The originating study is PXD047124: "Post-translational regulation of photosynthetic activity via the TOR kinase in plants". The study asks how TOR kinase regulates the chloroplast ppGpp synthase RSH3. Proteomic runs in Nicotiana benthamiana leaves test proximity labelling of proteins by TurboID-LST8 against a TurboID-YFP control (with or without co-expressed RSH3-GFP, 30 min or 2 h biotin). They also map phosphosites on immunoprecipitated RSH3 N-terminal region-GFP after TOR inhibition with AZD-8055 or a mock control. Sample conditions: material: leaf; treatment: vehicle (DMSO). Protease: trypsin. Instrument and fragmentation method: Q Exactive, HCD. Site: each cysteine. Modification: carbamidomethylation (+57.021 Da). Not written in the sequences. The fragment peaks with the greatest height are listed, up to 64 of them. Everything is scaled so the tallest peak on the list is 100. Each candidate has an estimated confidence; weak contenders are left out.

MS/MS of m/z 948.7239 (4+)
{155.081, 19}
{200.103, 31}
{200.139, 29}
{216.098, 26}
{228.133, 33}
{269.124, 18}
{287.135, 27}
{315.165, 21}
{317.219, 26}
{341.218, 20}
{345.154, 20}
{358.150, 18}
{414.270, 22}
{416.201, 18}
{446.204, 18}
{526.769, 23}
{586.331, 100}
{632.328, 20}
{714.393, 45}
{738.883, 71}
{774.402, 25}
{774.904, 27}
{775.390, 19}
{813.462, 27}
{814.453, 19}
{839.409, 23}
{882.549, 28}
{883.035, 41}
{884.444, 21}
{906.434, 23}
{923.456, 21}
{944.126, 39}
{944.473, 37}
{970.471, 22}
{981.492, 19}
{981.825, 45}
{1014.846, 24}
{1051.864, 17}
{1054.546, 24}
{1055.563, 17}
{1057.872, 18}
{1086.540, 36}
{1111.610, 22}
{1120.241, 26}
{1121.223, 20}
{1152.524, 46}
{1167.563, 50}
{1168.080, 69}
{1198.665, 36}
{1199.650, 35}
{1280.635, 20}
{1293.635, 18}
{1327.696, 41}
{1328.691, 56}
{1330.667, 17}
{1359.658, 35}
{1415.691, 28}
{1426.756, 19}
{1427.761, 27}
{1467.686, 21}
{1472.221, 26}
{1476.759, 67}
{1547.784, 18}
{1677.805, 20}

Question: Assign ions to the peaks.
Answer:
- 317.219: y(3)
- 526.769: y(9)++
- 1167.563: y(10)
- 1280.635: y(11)
- 1476.759: y(13)
- 738.883: y(13)++
- 1547.784: y(14)
- 774.402: y(14)++
- 884.444: y(16)++
- 970.471: y(18)++
- 1168.080: y(22)++
- 1293.635: y(24)++
- 906.434: y(25)+++
- 1415.691: y(26)++
- 944.126: y(26)+++
- 1472.221: y(27)++
- 981.825: y(27)+++
- 1014.846: y(28)+++
- 1086.540: y(30)+++
- 200.103: b(3)
- 287.135: b(4)
- 269.124: b(4)-H2O
- 944.473: precursor-NH3++++
- 155.081: int PG
- 200.139: int QV-CO
- 216.098: int SQ
- 228.133: int QV
- 315.165: int SQV
- 341.218: int QVI
- 774.904: y(14)++ isotope

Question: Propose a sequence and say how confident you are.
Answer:
#1 GAASFTSQVIIMNHPGQIGN[Deamidated]GYAPVLDCHTSHIAVK	95%